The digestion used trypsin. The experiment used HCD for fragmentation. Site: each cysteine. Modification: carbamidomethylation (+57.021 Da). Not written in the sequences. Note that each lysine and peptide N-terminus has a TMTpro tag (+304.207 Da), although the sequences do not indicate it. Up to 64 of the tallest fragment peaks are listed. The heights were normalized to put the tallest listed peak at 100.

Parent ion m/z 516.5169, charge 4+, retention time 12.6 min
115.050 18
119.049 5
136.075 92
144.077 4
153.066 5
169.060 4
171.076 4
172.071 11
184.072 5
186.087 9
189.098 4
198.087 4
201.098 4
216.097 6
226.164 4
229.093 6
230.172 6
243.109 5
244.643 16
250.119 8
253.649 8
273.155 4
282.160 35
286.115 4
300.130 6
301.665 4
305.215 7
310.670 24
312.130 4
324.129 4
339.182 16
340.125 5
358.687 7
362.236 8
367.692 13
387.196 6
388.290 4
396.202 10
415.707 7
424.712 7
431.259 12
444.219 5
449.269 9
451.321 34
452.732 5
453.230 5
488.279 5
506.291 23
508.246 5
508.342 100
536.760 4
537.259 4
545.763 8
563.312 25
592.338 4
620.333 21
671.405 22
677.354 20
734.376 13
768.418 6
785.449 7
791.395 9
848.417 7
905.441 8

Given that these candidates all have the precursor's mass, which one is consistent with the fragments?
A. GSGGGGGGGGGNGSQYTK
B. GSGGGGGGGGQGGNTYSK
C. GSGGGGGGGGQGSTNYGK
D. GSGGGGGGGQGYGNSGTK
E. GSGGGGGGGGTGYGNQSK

Candidate C. Series b and y, matched ions: 12 for A, 12 for B, 15 for C, 11 for D and 12 for E.

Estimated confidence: very high
Interpreted peaks: int GG at 115.050, imm. Y at 136.075, int GGG at 172.071, int GQ at 186.087, int TN-H2O at 198.087, int TN at 216.097, y1^2 at 226.164, int GGGG at 229.093, int GGQ at 243.109, int GGGQ at 300.130, cleaved tag at 305.215, b1 at 362.236, b2-H2O at 431.259, b2 at 449.269, y1 at 451.321, b3-H2O at 488.279, b3 at 506.291, y2 at 508.342, b4 at 563.312, a5 at 592.338, b5 at 620.333, y3 at 671.405, b6 at 677.354, b7 at 734.376, y4-NH3 at 768.418, y4 at 785.449, b8 at 791.395, b9 at 848.417, b10 at 905.441